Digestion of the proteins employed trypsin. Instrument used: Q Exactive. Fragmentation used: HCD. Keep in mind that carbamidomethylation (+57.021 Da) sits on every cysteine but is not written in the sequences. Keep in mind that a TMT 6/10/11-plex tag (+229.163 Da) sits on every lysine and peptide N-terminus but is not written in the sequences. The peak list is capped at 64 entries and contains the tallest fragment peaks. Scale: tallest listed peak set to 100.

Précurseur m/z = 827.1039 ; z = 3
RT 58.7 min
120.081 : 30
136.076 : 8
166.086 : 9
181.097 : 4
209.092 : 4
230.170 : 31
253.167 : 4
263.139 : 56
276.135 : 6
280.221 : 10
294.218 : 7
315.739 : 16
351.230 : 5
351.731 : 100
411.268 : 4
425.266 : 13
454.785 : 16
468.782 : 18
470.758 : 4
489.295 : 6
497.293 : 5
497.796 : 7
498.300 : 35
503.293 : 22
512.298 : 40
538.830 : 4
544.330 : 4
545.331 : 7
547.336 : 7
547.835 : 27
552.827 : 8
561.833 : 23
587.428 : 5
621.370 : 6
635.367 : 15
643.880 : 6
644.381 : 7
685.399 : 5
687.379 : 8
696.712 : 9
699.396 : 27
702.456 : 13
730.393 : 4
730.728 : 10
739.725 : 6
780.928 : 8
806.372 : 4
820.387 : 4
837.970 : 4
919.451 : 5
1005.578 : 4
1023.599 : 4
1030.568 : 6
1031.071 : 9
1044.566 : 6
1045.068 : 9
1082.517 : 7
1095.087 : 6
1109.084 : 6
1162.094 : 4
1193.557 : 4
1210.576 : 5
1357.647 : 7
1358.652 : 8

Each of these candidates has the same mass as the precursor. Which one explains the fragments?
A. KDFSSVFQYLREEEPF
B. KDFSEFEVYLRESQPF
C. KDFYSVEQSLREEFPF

Final answer: A, KDFSSVFQYLREEEPF. Compare the matched b and y ions: 20 for A, 10 for B and 8 for C.

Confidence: secure, 99%
Assignments: imm. F = 120.081 | imm. Y = 136.076 | y1 = 166.086 | intact tag = 230.170 | y2 = 263.139 | int(FQ) = 276.135 | b1++ = 294.218 | b2++ = 351.731 | b3++ = 425.266 | b4++ = 468.782 | b5-H2O++ = 503.293 | b5++ = 512.298 | b6-H2O++ = 552.827 | b6++ = 561.833 | b1 = 587.428 | b7++ = 635.367 | b8++ = 699.396 | b2 = 702.456 | b9++ = 780.928 | y6 = 806.372 | y7 = 919.451 | b5-H2O = 1005.578 | b13++ = 1044.566 | b13++ M+1 = 1045.068 | y8 = 1082.517 | b14++ = 1109.084 | y9-NH3 = 1193.557 | y9 = 1210.576 | y10 = 1357.647 | y10 M+1 = 1358.652